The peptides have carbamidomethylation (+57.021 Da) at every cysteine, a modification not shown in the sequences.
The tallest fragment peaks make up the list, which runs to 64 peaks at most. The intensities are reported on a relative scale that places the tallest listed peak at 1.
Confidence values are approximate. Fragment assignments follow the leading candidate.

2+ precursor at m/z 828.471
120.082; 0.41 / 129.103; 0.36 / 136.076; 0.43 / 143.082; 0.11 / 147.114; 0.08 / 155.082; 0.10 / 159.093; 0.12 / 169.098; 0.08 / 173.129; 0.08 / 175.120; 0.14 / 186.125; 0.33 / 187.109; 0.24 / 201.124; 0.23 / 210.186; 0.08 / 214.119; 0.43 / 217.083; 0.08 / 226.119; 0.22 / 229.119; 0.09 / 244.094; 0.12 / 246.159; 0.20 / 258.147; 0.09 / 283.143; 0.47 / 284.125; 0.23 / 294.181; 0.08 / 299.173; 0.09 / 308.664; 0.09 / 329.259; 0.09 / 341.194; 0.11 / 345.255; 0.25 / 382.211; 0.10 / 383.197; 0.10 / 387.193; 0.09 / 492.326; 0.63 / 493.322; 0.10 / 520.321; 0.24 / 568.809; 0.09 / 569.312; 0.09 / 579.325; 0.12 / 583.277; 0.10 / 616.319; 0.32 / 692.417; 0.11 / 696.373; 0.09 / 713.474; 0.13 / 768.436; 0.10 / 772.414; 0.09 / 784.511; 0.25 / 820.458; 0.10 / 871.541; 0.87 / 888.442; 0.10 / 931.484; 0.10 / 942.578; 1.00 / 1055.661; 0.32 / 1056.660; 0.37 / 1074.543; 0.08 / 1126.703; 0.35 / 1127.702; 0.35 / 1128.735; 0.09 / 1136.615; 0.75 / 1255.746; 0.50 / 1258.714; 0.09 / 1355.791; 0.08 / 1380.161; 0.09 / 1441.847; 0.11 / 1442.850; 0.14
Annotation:
- 175.120: y1
- 246.159: y2
- 713.474: y6
- 784.511: y7
- 871.541: y8
- 942.578: y9
- 1055.661: y10
- 1126.703: y11
- 1255.746: y12
- 1441.847: y14
- 214.119: b2
- 283.143: b3-H2O
- 284.125: b3-NH3
- 382.211: b4-H2O
- 383.197: b4-NH3
- 583.277: b6-NH3
- 186.125: a2
- 169.098: int VS-H2O
- 187.109: int VS
- 201.124: int VE-CO
- 229.119: int VE
- 387.193: int SVEA
- 1056.660: y10 13C
- 1127.702: y11 13C
- 1442.850: y14 13C
Likeliest peptide: NVSVEALASALQLLAR with an M+1 precursor (confidence 90%)
Formula: C72H127N21O23; Monoisotopic mass: 1653.9414 Da; Intensity explained: 53%; Taxon: Homo sapiens; Measured neutral mass: 1654.927 Da (M+1 peak); Order not shown by the fragments: N1-V2, S3-V4, L11-L14

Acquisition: The sample analysed here came from Homo sapiens. The enzyme used for digestion was trypsin. Fragmentation used: HCD.